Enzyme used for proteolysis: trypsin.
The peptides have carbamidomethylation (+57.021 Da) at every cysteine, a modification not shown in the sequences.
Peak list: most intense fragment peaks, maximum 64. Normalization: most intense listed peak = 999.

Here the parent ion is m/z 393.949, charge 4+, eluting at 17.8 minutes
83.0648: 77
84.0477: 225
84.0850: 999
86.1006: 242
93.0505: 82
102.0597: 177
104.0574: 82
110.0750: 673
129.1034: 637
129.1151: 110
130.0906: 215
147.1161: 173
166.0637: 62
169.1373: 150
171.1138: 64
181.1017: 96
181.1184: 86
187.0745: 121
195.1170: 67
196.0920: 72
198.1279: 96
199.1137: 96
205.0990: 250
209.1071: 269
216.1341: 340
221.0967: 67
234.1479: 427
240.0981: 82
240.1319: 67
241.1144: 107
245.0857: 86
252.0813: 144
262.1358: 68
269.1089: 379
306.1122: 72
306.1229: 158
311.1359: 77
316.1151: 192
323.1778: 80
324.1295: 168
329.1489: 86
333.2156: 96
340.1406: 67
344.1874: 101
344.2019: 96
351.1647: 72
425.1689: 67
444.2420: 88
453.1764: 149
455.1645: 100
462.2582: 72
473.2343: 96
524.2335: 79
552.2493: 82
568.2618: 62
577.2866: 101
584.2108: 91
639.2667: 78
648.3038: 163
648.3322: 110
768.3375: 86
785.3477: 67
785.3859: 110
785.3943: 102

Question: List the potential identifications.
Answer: SKQEALMHADEVSK
Estimated confidence: 0.99

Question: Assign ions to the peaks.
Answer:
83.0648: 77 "unknown"
84.0477: 225 "unknown"
84.0850: 999 "unknown"
86.1006: 242 "unknown"
93.0505: 82 "unknown"
102.0597: 177 "unknown"
104.0574: 82 "unknown"
110.0750: 673 "imm. H"
129.1034: 637 "y1-H2O"
129.1151: 110 "unknown"
130.0906: 215 "unknown"
147.1161: 173 "y1"
166.0637: 62 "unknown"
169.1373: 150 "unknown"
171.1138: 64 "unknown"
181.1017: 96 "unknown"
181.1184: 86 "unknown"
187.0745: 121 "unknown"
195.1170: 67 "unknown"
196.0920: 72 "unknown"
198.1279: 96 "b2-H2O"
199.1137: 96 "unknown"
205.0990: 250 "unknown"
209.1071: 269 "unknown"
216.1341: 340 "b2"
221.0967: 67 "unknown"
234.1479: 427 "y2"
240.0981: 82 "unknown"
240.1319: 67 "unknown"
241.1144: 107 "unknown"
245.0857: 86 "unknown"
252.0813: 144 "unknown"
262.1358: 68 "unknown"
269.1089: 379 "unknown"
306.1122: 72 "unknown"
306.1229: 158 "unknown"
311.1359: 77 "unknown"
316.1151: 192 "unknown"
323.1778: 80 "unknown"
324.1295: 168 "unknown"
329.1489: 86 "unknown"
333.2156: 96 "y3"
340.1406: 67 "unknown"
344.1874: 101 "b3"
344.2019: 96 "unknown"
351.1647: 72 "unknown"
425.1689: 67 "unknown"
444.2420: 88 "y4-H2O"
453.1764: 149 "unknown"
455.1645: 100 "unknown"
462.2582: 72 "y4"
473.2343: 96 "b4"
524.2335: 79 "unknown"
552.2493: 82 "unknown"
568.2618: 62 "unknown"
577.2866: 101 "y5"
584.2108: 91 "unknown"
639.2667: 78 "unknown"
648.3038: 163 "unknown"
648.3322: 110 "y6"
768.3375: 86 "y7-NH3"
785.3477: 67 "unknown"
785.3859: 110 "y7"
785.3943: 102 "unknown"

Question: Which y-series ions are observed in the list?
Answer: y1, y2, y3, y4, y5, y6 and y7.

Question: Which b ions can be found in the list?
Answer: b2, b3 and b4.

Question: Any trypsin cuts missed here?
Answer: 1, after K2.

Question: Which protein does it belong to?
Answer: Putative inner membrane protein (BCM300_00189, A0A238GTH9, Helicobacter pylori), residues 251 to 264 (not unique: other genes encoding it, 29).